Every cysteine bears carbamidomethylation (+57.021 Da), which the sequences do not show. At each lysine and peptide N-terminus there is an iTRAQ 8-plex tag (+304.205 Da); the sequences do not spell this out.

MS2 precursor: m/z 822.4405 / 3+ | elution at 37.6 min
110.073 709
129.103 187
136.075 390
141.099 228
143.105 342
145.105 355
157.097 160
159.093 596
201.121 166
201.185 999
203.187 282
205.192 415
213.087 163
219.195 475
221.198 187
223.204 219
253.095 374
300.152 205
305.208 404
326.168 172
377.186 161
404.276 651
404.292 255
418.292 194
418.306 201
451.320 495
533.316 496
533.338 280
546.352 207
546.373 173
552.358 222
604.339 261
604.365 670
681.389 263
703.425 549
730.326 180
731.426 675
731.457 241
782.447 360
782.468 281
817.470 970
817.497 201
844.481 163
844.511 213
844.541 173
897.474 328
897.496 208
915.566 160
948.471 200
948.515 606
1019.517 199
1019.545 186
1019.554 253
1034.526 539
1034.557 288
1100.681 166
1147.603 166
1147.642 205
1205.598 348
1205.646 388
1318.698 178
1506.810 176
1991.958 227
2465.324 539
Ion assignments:
451.320 y1
552.358 y2
782.447 y4
897.474 y5
1034.557 y6
1147.642 y7
404.276 b1
533.316 b2
604.365 b3
703.425 b4
817.470 b5
948.515 b6
1019.554 b7
1205.598 b9
1318.698 b10
948.471 b15-H2O²⁺
2465.324 precursor
300.152 int EAV
110.073 imm H
Proposed sequence: VEAVNMAEGIIHDTETK, probability 99%
Theoretical neutral mass: 2464.3093 Da
Error: -3.9 ppm
Explained intensity: 40%
Backbone bonds with an ion: 14 of 16
Protein match: Stress-70 protein, mitochondrial (HSPA9, A0ABI7Z9Y6)
Protein's organism: Felis catus

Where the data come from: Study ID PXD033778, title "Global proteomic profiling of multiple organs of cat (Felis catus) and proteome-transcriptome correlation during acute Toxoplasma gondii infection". The sample under study is from Felis catus. Sample details: time: 7 days post-infection. Proteolytic enzyme: trypsin. Measurements were performed with TripleTOF 5600 as the instrument.